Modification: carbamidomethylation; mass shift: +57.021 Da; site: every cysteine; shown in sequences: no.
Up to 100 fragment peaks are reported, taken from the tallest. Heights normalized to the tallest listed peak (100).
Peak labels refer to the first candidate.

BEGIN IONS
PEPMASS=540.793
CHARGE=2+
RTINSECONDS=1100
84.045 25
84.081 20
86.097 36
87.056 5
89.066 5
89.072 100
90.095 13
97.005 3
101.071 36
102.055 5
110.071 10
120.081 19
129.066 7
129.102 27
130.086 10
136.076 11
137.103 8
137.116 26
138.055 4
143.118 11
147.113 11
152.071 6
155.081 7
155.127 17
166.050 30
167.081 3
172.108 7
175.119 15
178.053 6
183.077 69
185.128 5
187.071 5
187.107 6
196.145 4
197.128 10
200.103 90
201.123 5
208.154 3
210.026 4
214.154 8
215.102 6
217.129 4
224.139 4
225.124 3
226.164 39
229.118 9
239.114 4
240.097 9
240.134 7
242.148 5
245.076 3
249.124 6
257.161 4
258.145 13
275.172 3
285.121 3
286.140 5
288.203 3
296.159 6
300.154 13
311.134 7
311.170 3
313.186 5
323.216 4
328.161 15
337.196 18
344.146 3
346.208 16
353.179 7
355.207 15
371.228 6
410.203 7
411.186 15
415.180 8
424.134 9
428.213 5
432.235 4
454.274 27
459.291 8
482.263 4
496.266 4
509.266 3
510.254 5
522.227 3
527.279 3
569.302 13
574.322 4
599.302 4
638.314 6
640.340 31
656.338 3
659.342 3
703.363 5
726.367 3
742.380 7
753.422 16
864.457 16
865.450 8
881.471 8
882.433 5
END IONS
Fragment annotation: 84.045 is E-H2O immonium | 86.097 is L/I immonium | 101.071 is Q immonium | 102.055 is E immonium | 137.116 is y1-H2O | 155.127 is y1 | 172.108 is a2 | 183.077 is b2-NH3 | 200.103 is b2 | 208.154 is y2-H2O | 226.164 is y2 | 286.140 is int(ADV) | 300.154 is int(LAD) | 311.134 is b3-NH3 | 313.186 is int(QLA) | 328.161 is b3 | 337.196 is y3-H2O | 344.146 is int(DVE) | 355.207 is y3 | 415.180 is int(ADVE) | 428.213 is int(QLAD) | 432.235 is y8-H2O^2 | 454.274 is y4 | 496.266 is y9-H2O^2 | 569.302 is y5 | 640.340 is y6 | 753.422 is y7 | 864.457 is y8-NH3
Hits:
- AQQLADVEAK[Label:13C(6)15N(2)] (confidence 0.99)
PTMs: a heavy SILAC label on K10; Explained intensity: 47%; From protein: Major vault protein (Mvp, Q9EQK5); Organism: Mus musculus; Measured neutral mass: 1079.571 Da; Order not shown by the fragments: A1-Q2

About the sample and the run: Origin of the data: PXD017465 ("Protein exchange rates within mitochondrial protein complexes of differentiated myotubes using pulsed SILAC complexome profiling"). Sample species: Mus musculus. Sample conditions: strain: C2C12; material: differentiated myotubes, mitochondrial fraction; treatment: pulsed SILAC heavy arginine and lysine; time: 7 hours labelling. The proteins had been digested by trypsin. Precursors were fragmented using HCD; instrument: Q Exactive.